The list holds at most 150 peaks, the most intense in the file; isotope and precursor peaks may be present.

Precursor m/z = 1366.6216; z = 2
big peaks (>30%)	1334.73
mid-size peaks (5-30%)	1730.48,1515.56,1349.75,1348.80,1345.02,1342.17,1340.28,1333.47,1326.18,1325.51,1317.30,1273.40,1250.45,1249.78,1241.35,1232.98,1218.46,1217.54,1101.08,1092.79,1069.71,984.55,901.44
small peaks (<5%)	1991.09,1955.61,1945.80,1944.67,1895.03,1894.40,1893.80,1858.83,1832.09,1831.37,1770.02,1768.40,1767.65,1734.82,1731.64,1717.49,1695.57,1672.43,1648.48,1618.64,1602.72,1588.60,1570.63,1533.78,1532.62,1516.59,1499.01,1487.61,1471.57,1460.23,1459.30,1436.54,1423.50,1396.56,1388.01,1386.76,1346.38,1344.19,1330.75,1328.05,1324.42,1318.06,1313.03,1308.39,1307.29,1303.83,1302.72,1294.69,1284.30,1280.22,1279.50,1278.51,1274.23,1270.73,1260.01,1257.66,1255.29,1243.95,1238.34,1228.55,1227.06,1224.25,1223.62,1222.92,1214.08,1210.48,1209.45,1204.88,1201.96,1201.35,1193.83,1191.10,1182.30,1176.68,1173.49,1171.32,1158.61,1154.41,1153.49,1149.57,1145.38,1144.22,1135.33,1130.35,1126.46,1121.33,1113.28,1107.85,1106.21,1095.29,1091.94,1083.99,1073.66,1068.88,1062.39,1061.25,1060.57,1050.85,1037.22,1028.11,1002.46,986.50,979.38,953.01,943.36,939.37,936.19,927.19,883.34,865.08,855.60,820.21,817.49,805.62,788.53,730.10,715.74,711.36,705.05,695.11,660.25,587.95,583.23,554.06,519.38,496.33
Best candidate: TGEEDKKINEELESQYQQSM(+15.99)DSK - 99%
PTMs: oxidation on M20
Formula: C111H178N30O48S
Explained intensity: 25%
Species: Homo sapiens
Precursor neutral mass: 2731.229 Da
Residues whose order the peaks leave open: T1-D5, S14-Q15, Q17-D21, S22-K23
Peak assignments: 1217.54 -> y10 | 1346.38 -> y11 | 1588.60 -> y13 | 1717.49 -> y14 | 1944.67 -> y16 | 1101.08 -> y18^2 | 660.25 -> b6 | 901.44 -> b8 | 1144.22 -> b10 | 1273.40 -> b11 | 1515.56 -> b13 | 1730.48 -> b15 | 1893.80 -> b16 | 1250.45 -> b21^2 | 1113.28 -> y9-NH3 | 883.34 -> b8-H2O | 1126.46 -> b10-H2O | 1241.35 -> b21-NH3^2 or b21-H2O^2 | 1145.38 -> b10 isotope | 1274.23 -> b11 isotope | 1516.59 -> b13 isotope | 1731.64 -> b15 isotope | 1945.80 -> y16 isotope

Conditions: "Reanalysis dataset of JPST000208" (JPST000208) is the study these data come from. The sample was prepared from Homo sapiens. Recorded for this sample: material: cultured cells; health: colorectal cancer; mixed cell lines: SW480 (non-metastatic) and SW620 (metastatic). The protein sample was treated with trypsin for digestion. Instrument for these spectra: LTQ Orbitrap Velos. Fragment tolerance: 0.5 m/z.